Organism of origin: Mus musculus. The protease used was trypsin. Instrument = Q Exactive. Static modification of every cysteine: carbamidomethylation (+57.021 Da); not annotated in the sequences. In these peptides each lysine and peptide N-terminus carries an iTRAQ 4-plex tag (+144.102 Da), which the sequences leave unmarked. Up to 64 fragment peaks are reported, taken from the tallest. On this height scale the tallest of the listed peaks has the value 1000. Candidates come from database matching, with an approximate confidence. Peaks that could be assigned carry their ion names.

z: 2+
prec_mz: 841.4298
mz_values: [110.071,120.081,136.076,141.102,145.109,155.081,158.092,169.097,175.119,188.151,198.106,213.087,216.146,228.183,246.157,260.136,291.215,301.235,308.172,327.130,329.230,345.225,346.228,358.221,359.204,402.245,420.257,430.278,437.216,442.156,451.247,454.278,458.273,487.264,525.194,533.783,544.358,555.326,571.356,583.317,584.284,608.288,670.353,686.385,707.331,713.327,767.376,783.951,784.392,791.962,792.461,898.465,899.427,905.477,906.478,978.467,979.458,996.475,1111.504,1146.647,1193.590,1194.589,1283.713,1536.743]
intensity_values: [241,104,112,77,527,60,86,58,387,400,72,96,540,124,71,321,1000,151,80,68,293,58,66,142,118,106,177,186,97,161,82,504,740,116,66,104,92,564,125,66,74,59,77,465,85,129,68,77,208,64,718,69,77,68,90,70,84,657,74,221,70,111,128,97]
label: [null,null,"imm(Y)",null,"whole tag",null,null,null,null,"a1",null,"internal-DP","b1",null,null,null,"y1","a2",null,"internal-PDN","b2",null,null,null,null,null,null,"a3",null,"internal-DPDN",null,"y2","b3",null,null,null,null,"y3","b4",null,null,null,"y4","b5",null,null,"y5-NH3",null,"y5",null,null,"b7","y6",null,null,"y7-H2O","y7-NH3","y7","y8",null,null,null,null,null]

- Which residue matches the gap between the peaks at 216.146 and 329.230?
  The residue matching the gap of 113.084 is leucine or isoleucine (L/I), residue mass 113.084.

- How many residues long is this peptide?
  The peptide has 12 residues.

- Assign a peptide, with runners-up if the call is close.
  ALELDPDNDTYK
Estimated confidence: 99%